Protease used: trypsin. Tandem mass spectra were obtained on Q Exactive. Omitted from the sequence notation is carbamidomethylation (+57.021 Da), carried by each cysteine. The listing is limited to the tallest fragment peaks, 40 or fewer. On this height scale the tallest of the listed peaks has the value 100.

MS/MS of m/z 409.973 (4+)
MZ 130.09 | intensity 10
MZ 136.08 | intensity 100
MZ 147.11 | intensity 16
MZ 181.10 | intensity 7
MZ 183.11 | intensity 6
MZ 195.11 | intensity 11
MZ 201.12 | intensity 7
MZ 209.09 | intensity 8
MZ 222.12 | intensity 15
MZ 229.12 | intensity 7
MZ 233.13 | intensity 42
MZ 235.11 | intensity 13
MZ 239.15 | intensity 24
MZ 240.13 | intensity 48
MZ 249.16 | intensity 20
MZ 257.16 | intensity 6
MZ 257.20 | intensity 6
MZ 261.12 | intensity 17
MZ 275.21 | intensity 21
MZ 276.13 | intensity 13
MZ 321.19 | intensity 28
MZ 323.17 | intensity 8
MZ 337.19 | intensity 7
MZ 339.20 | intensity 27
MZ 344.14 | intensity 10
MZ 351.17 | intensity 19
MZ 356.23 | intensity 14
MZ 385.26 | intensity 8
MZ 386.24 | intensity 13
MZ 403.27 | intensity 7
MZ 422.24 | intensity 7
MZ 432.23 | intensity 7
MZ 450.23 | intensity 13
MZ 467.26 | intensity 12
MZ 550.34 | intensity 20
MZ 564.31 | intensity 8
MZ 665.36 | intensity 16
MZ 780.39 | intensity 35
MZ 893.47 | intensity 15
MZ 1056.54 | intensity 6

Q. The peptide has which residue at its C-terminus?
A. Residue: lysine (K).

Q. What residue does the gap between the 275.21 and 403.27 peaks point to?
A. The match is glutamine (Q): gap 128.06, residue mass 128.06.

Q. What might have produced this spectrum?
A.
- QKVQPYLDDFQKK - 0.99

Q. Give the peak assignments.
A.
130.09 → y1-NH3
136.08 → Y immonium
147.11 → y1
201.12 → internal LD-CO
229.12 → internal LD
233.13 → internal PY-CO
239.15 → b2-H2O
240.13 → b2-NH3
257.16 → b2
257.20 → y2-H2O
261.12 → internal PY
275.21 → y2
276.13 → internal FQ
339.20 → b3-NH3
344.14 → internal LDD
356.23 → b3
385.26 → y3-H2O
386.24 → y3-NH3
403.27 → y3
467.26 → b4-NH3
550.34 → y4
564.31 → b5-NH3
665.36 → y5
780.39 → y6
893.47 → y7
1056.54 → y8

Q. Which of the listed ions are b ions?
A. b2 and b3.

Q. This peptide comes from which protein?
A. Apolipoprotein A-I (APOA1, A0A9L0RR06), residues 118 to 130.

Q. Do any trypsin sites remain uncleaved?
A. Yes; the enzyme missed 2, after K2 and K12.